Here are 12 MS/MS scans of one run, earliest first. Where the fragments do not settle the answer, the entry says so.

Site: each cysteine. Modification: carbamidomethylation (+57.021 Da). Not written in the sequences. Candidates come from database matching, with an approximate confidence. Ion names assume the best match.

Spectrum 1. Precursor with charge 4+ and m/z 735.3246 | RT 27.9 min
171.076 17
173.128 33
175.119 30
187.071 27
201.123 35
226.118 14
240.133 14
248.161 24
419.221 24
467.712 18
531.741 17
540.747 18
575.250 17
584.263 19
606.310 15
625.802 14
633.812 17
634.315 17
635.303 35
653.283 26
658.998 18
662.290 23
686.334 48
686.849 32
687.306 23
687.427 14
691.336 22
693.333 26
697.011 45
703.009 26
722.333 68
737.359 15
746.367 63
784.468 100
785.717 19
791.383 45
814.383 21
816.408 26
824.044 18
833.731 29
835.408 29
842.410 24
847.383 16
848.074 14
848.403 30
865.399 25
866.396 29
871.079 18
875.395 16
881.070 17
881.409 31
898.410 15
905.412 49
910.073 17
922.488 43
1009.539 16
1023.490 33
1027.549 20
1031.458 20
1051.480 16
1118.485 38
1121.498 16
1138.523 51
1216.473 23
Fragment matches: 248.161 -> y2 +TK, 419.221 -> y4 +GN, 635.303 -> y6 +SE, 722.333 -> y7 +S, 835.408 -> y8 +L, 1023.490 -> y10 +TS, 1138.523 -> y11 +D, 633.812 -> y12++ +K, 746.367 -> y15++ +PGA, 865.399 -> y17++ +AS(+79.97), 824.044 -> y24+++, 201.123 -> b2 +LS, 905.412 -> y9-NH3, 1121.498 -> y11-NH3, 737.359 -> y15-H2O++, 816.408 -> y17-H3PO4++, 173.128 -> a2, 226.118 -> internal PGA, 634.315 -> y12++ 13C
Suggested sequence: LSTS(+79.97)PATRDEAAS(+79.97)PGAKDTSLSSEGNTK
Match confidence: medium
Other contenders: LST(+79.97)SPATRDEAAS(+79.97)PGAKDTSLSSEGNTK (very low); LSTSPAT(+79.97)RDEAAS(+79.97)PGAKDTSLSSEGNTK (very low)
The fragments leave the site open.

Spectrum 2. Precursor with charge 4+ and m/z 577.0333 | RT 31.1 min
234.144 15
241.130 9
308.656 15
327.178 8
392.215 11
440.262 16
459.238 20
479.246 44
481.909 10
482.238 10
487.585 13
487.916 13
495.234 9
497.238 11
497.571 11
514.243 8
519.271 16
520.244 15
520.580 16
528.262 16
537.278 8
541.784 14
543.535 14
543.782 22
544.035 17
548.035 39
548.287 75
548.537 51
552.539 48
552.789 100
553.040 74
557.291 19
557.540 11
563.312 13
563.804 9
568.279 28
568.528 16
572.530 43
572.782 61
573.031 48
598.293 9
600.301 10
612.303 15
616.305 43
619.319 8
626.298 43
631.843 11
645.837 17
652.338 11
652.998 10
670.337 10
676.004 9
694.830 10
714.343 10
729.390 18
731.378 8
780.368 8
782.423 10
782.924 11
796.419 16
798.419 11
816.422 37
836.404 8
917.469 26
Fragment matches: 234.144 -> y2 +SK, 392.215 -> y4 +GT, 479.246 -> y5 +S, 616.305 -> y6 +H, 308.656 -> y6++, 729.390 -> y7 +L, 816.422 -> y8 +S, 917.469 -> y9 +T, 459.238 -> y9++, 519.271 -> y14+++, 626.298 -> b10++, 694.830 -> b11++ +H, 497.238 -> b12+++ +T, 598.293 -> y6-H2O, 798.419 -> y8-H2O, 241.130 -> b2-NH3, 327.178 -> b3-H3PO4, 440.262 -> b4-H3PO4, 652.338 -> b6-H3PO4, 495.234 -> b8-H2O++, 645.837 -> b11-H3PO4++, 796.419 -> b14-H3PO4++, 836.404 -> b14-H2O++, 552.539 -> parent-H3PO4++++, 572.530 -> parent-H2O++++, 572.782 -> parent-NH3++++, 497.571 -> b12+++ 13C, 552.789 -> parent-H3PO4++++ 13C, 553.040 -> parent-H3PO4++++ 13C2, 573.031 -> parent-NH3++++ 13C
Suggested sequence: TRS(+79.97)LPDRTPFHTSLHSGTSK
Match confidence: low
Other contenders: T(+79.97)RSLPDRTPFHTSLHSGTSK (very low)
The fragments leave the site open.
From protein: Dematin (Dmtn, Q9WV69)
Species: Mus musculus

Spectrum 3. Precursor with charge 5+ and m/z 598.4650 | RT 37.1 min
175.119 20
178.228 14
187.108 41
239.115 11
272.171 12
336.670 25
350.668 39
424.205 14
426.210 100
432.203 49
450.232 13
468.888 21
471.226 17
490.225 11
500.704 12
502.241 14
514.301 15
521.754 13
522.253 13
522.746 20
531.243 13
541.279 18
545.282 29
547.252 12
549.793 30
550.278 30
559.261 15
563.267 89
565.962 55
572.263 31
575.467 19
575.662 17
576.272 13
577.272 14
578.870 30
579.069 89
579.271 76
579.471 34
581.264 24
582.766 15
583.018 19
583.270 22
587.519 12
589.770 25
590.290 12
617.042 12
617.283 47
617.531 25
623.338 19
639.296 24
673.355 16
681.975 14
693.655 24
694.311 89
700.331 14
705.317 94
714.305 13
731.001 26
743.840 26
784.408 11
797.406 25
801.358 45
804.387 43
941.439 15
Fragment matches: 175.119 -> y1 +R, 432.203 -> y3 +PC, 545.282 -> y4 +L, 705.317 -> y5 +C, 804.387 -> y6 +V, 941.439 -> y7 +H, 471.226 -> y7++, 521.754 -> y8++ +T, 743.840 -> y12++, 577.272 -> y14+++ +KD, 426.210 -> b4, 563.267 -> b5 +H, 700.331 -> b6 +H, 350.668 -> b6++, 424.205 -> b7++ +F, 694.311 -> b12++, 801.358 -> b14++ +DV, 581.264 -> b11-H3PO4++, 578.870 -> parent-H3PO4^5, 187.108 -> internal VS, 239.115 -> internal TH, 522.253 -> y8++ 13C, 579.069 -> parent-H3PO4^5 13C, 579.271 -> parent-H3PO4^5 13C2, 579.471 -> parent-H3PO4^5 13C3
Suggested sequence: RGPDHHFS(+79.97)GSTKDVSEETHVCLPCR
Match confidence: low
Other contenders: RGPDHHFSGS(+79.97)TKDVSEETHVCLPCR (very low); RGPDHHFSGST(+79.97)KDVSEETHVCLPCR (very low)
The fragments leave the site open.
From protein: Metabotropic glycine receptor (Gpr158, Q8C419)
Species: Mus musculus

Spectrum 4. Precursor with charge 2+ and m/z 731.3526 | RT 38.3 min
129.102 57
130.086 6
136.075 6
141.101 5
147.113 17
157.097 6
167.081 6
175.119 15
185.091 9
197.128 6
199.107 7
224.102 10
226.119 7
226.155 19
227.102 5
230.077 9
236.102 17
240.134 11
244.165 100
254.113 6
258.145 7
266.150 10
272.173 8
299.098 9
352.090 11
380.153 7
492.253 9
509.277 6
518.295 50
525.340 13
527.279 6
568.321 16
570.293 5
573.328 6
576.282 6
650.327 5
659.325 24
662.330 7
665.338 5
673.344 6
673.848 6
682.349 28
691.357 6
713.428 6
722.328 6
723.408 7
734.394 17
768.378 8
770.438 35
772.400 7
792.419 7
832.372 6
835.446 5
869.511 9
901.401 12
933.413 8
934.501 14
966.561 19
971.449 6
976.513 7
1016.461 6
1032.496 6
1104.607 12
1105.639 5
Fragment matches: 147.113 -> y1 +K, 244.165 -> y2 +P, 525.340 -> y5 +PAI, 770.438 -> y8 +GST, 869.511 -> y9 +V, 966.561 -> y10 +P, 659.325 -> y13++ +PSS(+79.97), 129.102 -> y1-H2O, 130.086 -> y1-NH3, 226.155 -> y2-H2O, 518.295 -> y11-H3PO4++, 650.327 -> y13-H2O++, 224.102 -> b3-H2O, 352.090 -> internal PSS(+79.97)
Suggested sequence: GSPSS(+79.97)PVGSTPAIPK
Match confidence: fairly high
Other contenders: GSPS(+79.97)SPVGSTPAIPK (very low)
The fragments leave the site open.
Molecular formula: C60H101N16O24P
Residues the ladder does not order: G1-S2, P3-S5, G8-T10, P11-I13

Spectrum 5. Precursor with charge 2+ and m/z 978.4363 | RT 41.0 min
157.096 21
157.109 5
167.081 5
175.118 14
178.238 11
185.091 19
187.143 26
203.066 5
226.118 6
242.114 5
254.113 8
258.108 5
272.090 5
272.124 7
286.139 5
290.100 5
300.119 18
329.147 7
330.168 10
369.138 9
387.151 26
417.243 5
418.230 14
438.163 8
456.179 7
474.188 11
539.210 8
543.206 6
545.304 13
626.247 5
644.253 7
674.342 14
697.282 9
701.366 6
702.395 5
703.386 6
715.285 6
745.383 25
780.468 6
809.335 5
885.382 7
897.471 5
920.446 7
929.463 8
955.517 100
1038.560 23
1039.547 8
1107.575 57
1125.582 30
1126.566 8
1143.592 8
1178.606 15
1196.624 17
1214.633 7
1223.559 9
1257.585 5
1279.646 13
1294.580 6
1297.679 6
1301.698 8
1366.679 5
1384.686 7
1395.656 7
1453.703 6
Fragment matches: 175.118 -> y1 +R, 417.243 -> y3 +IE, 545.304 -> y4 +Q, 674.342 -> y5 +E, 745.383 -> y6 +A, 955.517 -> y8 +PI, 1223.559 -> y10 +ST(+79.97), 1294.580 -> y11 +A, 1395.656 -> y12 +T, 185.091 -> b2 +SP, 272.124 -> b3 +S, 387.151 -> b4 +D, 474.188 -> b5 +S, 157.109 -> y1-H2O, 1038.560 -> y9-H3PO4, 1125.582 -> y10-H3PO4, 1196.624 -> y11-H3PO4, 1297.679 -> y12-H3PO4, 1384.686 -> y13-H3PO4, 167.081 -> b2-H2O, 254.113 -> b3-H2O, 369.138 -> b4-H2O, 456.179 -> b5-H2O, 543.206 -> b6-H2O, 644.253 -> b7-H2O, 715.285 -> b8-H2O, 157.096 -> a2, 203.066 -> internal SD, 258.108 -> internal EQ, 290.100 -> internal SDS, 300.119 -> internal PSD, 329.147 -> internal AEQ
Suggested sequence: SPSDSSTAST(+79.97)PIAEQIER
Match confidence: fairly high
Molecular formula: C76H127N22O36P
From protein: Drebrin (Dbn1, Q9QXS6)
Species: Mus musculus
Residues the ladder does not order: S1-P2, S9-T10, P11-I12, I16-E17

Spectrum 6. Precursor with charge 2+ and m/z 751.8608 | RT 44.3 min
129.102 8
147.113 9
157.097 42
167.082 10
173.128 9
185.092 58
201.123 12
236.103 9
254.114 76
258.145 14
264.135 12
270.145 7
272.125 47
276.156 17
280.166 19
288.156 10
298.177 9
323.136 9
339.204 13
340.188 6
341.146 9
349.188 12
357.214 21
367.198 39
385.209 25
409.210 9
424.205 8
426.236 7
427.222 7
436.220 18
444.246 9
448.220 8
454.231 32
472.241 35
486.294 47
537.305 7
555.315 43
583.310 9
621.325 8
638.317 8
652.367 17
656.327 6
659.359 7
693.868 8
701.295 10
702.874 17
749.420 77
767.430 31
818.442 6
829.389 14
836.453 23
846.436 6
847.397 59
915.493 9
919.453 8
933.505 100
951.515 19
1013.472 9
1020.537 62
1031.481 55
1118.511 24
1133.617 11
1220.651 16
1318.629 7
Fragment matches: 147.113 -> y1 +K, 276.156 -> y2 +E, 486.294 -> y4 +PI, 847.397 -> y7 +PPS(+79.97), 424.205 -> y7++, 1031.481 -> y9 +PS, 1118.511 -> y10 +S, 1318.629 -> y12 +SL, 185.092 -> b2 +SP, 272.125 -> b3 +S, 385.209 -> b4 +L, 472.241 -> b5 +S, 656.327 -> b7 +PS, 129.102 -> y1-H2O, 258.145 -> y2-H2O, 555.315 -> y5-H3PO4, 652.367 -> y6-H3PO4, 749.420 -> y7-H3PO4, 829.389 -> y7-H2O, 836.453 -> y8-H3PO4, 933.505 -> y9-H3PO4, 1013.472 -> y9-H2O, 1020.537 -> y10-H3PO4, 1133.617 -> y11-H3PO4, 1220.651 -> y12-H3PO4, 659.359 -> y13-H3PO4++, 167.082 -> b2-H2O, 254.114 -> b3-H2O, 367.198 -> b4-H2O, 454.231 -> b5-H2O, 638.317 -> b7-H2O, 919.453 -> b10-H3PO4, 157.097 -> a2, 357.214 -> a4, 444.246 -> a5, 702.874 -> parent-H3PO4++, 173.128 -> internal SL-CO, 201.123 -> internal SL, 270.145 -> internal SLS-H2O, 280.166 -> internal PSL-H2O, 288.156 -> internal SLS, 298.177 -> internal PSL, 340.188 -> internal PIE, 701.295 -> internal PPS(+79.97)PIE
Suggested sequence: SPSLSPSPPS(+79.97)PIEK
Match confidence: high
Molecular formula: C63H104N15O25P
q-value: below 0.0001
From protein: Microtubule-associated protein 1B (Map1b, P14873)
Species: Mus musculus
Residues the ladder does not order: S1-P2, P6-S7, P8-S10, P11-I12

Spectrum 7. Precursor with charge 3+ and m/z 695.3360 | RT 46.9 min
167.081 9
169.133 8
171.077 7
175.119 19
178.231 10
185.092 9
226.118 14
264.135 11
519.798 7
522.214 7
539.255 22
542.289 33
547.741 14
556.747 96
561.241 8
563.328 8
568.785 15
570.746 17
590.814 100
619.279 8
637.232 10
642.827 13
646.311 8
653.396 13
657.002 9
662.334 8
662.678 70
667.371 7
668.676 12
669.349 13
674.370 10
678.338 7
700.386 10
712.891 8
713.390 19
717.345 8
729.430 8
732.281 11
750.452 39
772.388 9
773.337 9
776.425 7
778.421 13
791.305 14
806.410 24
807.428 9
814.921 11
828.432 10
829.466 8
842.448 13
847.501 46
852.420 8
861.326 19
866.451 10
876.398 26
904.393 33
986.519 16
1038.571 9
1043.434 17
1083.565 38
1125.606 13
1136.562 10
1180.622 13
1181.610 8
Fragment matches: 175.119 -> y1 +R, 563.328 -> y4 +QLF, 700.386 -> y5 +H, 986.519 -> y9, 1083.565 -> y10 +P, 542.289 -> y10++, 1180.622 -> y11 +P, 590.814 -> y11++, 637.232 -> b5, 791.305 -> b7 +PG, 904.393 -> b8 +I, 539.255 -> b5-H3PO4, 806.410 -> b8-H3PO4, 876.398 -> a8, 662.678 -> parent-H3PO4+++
Suggested sequence: TPRDS(+79.97)PGIPPSAGAHQLFR
Match confidence: low
Other contenders: T(+79.97)PRDSPGIPPSAGAHQLFR (very low)
The fragments leave the site open.
From protein: Ribosomal protein S6 kinase alpha-1 (Rps6ka1, P18653)
Species: Mus musculus

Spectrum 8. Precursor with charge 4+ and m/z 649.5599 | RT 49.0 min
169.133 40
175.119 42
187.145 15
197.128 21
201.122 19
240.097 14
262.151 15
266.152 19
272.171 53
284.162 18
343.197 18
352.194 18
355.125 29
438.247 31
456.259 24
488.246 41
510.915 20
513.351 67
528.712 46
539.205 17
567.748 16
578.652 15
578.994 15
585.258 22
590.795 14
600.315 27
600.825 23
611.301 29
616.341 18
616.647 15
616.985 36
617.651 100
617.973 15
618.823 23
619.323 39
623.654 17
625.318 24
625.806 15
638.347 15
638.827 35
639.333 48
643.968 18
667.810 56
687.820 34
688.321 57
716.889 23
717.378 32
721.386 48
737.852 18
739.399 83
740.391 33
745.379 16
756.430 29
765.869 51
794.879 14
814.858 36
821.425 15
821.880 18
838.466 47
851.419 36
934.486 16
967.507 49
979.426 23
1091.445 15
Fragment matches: 175.119 -> y1 +R, 272.171 -> y2 +P, 456.259 -> y4 +PS, 814.858 -> y15++, 343.197 -> b3 +KVD, 638.347 -> b6 +PPT, 739.399 -> b7 +T, 838.466 -> b8 +V, 967.507 -> b9 +E, 438.247 -> y4-H2O, 567.748 -> y11-H3PO4++, 667.810 -> y13-H3PO4++, 765.869 -> y15-H3PO4++, 721.386 -> b7-H2O, 266.152 -> internal PVS-H2O, 284.162 -> internal PVS, 625.318 -> internal PPTTVE
Suggested sequence: KVDPPTTVEPVSLGKADS(+79.97)AS(+79.97)PSPR
Match confidence: low
Other contenders: KVDPPTTVEPVSLGKADSAS(+79.97)PS(+79.97)PR (very low); KVDPPTTVEPVSLGKADS(+79.97)ASPS(+79.97)PR (very low)
The fragments leave the site open.
From protein: G protein-regulated inducer of neurite outgrowth 1 (Gprin1, Q3UNH4)
Species: Mus musculus

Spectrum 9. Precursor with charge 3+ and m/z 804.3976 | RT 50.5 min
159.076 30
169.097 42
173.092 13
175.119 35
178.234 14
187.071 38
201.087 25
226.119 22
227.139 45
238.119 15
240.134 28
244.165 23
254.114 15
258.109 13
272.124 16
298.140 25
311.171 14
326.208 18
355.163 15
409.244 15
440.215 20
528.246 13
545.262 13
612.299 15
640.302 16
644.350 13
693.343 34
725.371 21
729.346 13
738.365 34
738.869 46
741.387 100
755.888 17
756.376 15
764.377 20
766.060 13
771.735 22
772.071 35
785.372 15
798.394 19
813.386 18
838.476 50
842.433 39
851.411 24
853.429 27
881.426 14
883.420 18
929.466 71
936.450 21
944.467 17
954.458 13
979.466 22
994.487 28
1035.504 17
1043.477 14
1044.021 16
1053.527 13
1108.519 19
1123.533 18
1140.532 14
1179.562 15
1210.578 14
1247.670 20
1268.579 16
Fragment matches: 175.119 -> y1 +R, 545.262 -> y5, 741.387 -> y7 +PV, 842.433 -> y8 +T, 929.466 -> y9 +S, 1210.578 -> y12 +SGH, 738.365 -> y15++ +PPA, 1043.477 -> y20++, 227.139 -> b2 +(+42.01)-AL, 326.208 -> b3 +V, 936.450 -> b8, 785.372 -> b15++, 409.244 -> b4-H2O, 838.476 -> b8-H3PO4, 1247.670 -> b13-H3PO4, 771.735 -> parent-H3PO4+++, 798.394 -> parent-H2O+++, 159.076 -> internal AS, 169.097 -> internal PA, 738.869 -> y15++ 13C, 772.071 -> parent-H3PO4+++ 13C
Suggested sequence: (+42.01)-ALVTVSRS(+79.97)PPASGHSTPVGPTDR
Match confidence: low
Other contenders: (+42.01)-ALVT(+79.97)VSRSPPASGHSTPVGPTDR (very low); (+42.01)-ALVTVS(+79.97)RSPPASGHSTPVGPTDR (very low)
The fragments leave the site open.
From protein: protein-serine/threonine phosphatase (Ssh3, A0A498WGL8)
Species: Mus musculus

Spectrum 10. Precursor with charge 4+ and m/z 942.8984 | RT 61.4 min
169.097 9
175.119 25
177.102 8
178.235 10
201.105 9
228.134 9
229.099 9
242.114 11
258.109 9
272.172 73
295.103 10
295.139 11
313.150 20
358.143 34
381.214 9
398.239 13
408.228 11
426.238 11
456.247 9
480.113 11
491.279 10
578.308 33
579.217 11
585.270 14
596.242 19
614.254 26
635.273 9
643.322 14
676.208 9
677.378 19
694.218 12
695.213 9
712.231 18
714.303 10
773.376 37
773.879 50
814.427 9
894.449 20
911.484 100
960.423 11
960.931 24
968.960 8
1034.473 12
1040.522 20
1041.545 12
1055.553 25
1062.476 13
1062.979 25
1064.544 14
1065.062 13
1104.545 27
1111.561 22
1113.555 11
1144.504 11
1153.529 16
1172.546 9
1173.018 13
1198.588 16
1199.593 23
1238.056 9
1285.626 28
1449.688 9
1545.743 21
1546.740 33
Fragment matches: 175.119 -> y1 +R, 491.279 -> y4 +GMK, 578.308 -> y5 +S, 677.378 -> y6 +V, 814.427 -> y7 +H, 911.484 -> y8 +P, 456.247 -> y8++, 1040.522 -> y9 +E, 1111.561 -> y10 +A, 1198.588 -> y11 +S, 1285.626 -> y12 +S, 643.322 -> y12++, 1545.743 -> y14 +PY, 773.376 -> y14++, 960.423 -> y18++, 1062.476 -> y20++ +GF, 712.231 -> b7, 894.449 -> y8-NH3, 480.113 -> b5-NH3, 614.254 -> b7-H3PO4, 694.218 -> b7-H2O, 695.213 -> b7-NH3, 201.105 -> internal PM-CO, 228.134 -> internal VQ, 229.099 -> internal PM, 258.109 -> internal QE, 295.139 -> internal SQP-H2O, 313.150 -> internal SQP, 358.143 -> internal PME, 585.270 -> internal PMEVQ, 773.879 -> y14++ 13C, 960.931 -> y18++ 13C, 1062.979 -> y20++ 13C, 1199.593 -> y11 13C, 1546.740 -> y14 13C
Suggested sequence: QGS(+79.97)GSSQPMEVQEGYGFGSDDPYSSAEPHVSGMKR
Match confidence: low
Other contenders: QGSGS(+79.97)SQPMEVQEGYGFGSDDPYSSAEPHVSGMKR (very low)
The fragments leave the site open.
From protein: Transcription intermediary factor 1-beta (Trim28, Q62318)
Species: Mus musculus

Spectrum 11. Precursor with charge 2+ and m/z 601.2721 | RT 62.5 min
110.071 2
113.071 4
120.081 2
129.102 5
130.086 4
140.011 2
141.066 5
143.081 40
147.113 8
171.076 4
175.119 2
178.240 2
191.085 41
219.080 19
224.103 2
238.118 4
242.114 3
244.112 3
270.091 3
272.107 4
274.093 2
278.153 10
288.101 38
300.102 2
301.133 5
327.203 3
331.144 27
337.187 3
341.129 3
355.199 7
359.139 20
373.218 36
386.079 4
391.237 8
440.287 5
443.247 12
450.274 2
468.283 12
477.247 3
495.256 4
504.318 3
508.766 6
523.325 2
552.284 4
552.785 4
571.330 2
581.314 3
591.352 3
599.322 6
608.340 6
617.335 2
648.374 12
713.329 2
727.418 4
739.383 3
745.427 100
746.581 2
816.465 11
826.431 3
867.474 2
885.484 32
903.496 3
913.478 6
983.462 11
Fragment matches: 147.113 -> y1 +K, 278.153 -> y2 +M, 391.237 -> y3 +L, 504.318 -> y4 +L, 591.352 -> y5 +S, 648.374 -> y6 +G, 745.427 -> y7 +P, 373.218 -> y7++, 816.465 -> y8 +A, 983.462 -> y9 +S(+79.97), 219.080 -> b2 +SM, 386.079 -> b3 +S(+79.97), 129.102 -> y1-H2O, 130.086 -> y1-NH3, 727.418 -> y7-H2O, 885.484 -> y9-H3PO4, 443.247 -> y9-H3PO4++, 508.766 -> y10-H3PO4++, 288.101 -> b3-H3PO4, 359.139 -> b4-H3PO4, 713.329 -> b8-H3PO4, 191.085 -> a2, 552.284 -> parent-H3PO4++, 224.103 -> internal PGS-H2O, 242.114 -> internal PGS, 355.199 -> internal PGSL, 468.283 -> internal PGSLL, 599.322 -> internal PGSLLM, 552.785 -> parent-H3PO4++ 13C
Suggested sequence: SMS(+79.97)APGSLLMK
Match confidence: high
Molecular formula: C47H85N12O18PS2
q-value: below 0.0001
From protein: Calcium/calmodulin-dependent protein kinase kinase 1 (Camkk1, Q8VBY2)
Species: Mus musculus
Residues the ladder does not order: S1-M2

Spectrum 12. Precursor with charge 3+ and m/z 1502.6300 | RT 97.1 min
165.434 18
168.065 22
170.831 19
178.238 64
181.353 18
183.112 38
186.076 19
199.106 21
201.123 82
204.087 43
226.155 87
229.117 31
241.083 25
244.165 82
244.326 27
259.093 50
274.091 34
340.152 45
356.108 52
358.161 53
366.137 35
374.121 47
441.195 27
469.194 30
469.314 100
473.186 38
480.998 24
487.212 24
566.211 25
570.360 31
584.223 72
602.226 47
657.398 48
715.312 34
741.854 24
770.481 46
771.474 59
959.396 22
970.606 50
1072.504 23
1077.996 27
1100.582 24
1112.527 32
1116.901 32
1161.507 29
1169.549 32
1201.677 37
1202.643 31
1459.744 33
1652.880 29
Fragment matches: 244.165 -> y2 +PK, 469.314 -> y4 +PK, 570.360 -> y5 +T, 657.398 -> y6 +S, 770.481 -> y7 +L, 970.606 -> y9 +SI, 229.117 -> b2 +EV, 358.161 -> b3 +E, 487.212 -> b4 +E, 602.226 -> b5 +D, 715.312 -> b6 +L, 959.396 -> b8 +DE, 226.155 -> y2-H2O, 1072.504 -> y20-H3PO4++, 1161.507 -> y21-NH3++, 340.152 -> b3-H2O, 469.194 -> b4-H2O, 584.223 -> b5-H2O, 201.123 -> a2, 199.106 -> internal TP, 241.083 -> internal EE-H2O, 259.093 -> internal EE, 356.108 -> internal EED-H2O, 374.121 -> internal EED, 473.186 -> internal VEED
Suggested sequence: EVEEDLDELYDS(+79.97)LEMYNPS(+79.97)DSGPEMEETESILSTPKPK
Match confidence: very low
Other contenders: EVEEDLDELYDSLEMY(+79.97)NPS(+79.97)DSGPEMEETESILSTPKPK (very low); EVEEDLDELYDS(+79.97)LEMYNPSDS(+79.97)GPEMEETESILSTPKPK (very low); EVEEDLDELY(+79.97)DSLEMYNPS(+79.97)DSGPEMEETESILSTPKPK (very low)
The fragments leave the site open.

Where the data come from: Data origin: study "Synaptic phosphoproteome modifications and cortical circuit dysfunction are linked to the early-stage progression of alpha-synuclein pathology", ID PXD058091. Sample from Mus musculus. Recorded for this sample: strain: C57; material: sensorimotor cortex homogenate; treatment: alpha-synuclein preformed fibrils; time: 3 months post-injection; extract: phosphopeptide enrichment (PolyMAC). Peptides were generated by digestion with trypsin. MS instrument: Orbitrap Fusion Lumos | fragmentation: HCD.